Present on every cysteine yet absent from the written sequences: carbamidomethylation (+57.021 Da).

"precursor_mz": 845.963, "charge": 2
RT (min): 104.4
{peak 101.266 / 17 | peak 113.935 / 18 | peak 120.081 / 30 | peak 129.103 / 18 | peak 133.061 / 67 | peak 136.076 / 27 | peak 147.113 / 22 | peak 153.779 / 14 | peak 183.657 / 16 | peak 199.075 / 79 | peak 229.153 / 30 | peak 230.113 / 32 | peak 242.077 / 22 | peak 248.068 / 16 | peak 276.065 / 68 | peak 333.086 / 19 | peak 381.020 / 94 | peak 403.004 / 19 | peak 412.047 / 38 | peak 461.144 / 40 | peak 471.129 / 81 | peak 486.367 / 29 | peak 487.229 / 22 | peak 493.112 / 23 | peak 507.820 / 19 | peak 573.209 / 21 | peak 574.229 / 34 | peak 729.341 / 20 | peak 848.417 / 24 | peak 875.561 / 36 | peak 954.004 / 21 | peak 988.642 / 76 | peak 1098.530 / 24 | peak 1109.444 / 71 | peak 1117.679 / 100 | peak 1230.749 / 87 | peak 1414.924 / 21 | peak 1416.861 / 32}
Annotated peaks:
- 120.081: immonium F
- 129.103: y(1)-H2O
- 147.113: y(1)
- 248.068: a(2)
- 276.065: b(2)
- 333.086: b(3)
- 461.144: b(4)
- 486.367: y(4)
- 574.229: b(5)
- 875.561: y(7)
- 988.642: y(8)
- 1117.679: y(9)
Ranking:
1) DCGQLEILEFLLLK	0.99
Intensity explained: 34% | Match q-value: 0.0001 | Residues the ladder does not order: D1-C2, L8-F10

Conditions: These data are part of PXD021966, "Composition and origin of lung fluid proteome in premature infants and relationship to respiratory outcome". The sample was obtained from Homo sapiens. Tracheal aspirate supernatants and plasma reduced with DTT, alkylated with iodoacetamide, trypsin digested; label-free nanoUPLC (NanoAcquity) MS/MS on Q Exactive Plus; Protein Prospector quantitation. Conditions of this sample: material: tracheal aspirate; clinical group: intubated premature infant with lung injury. Digestion: trypsin. The peptide ions were fragmented by HCD.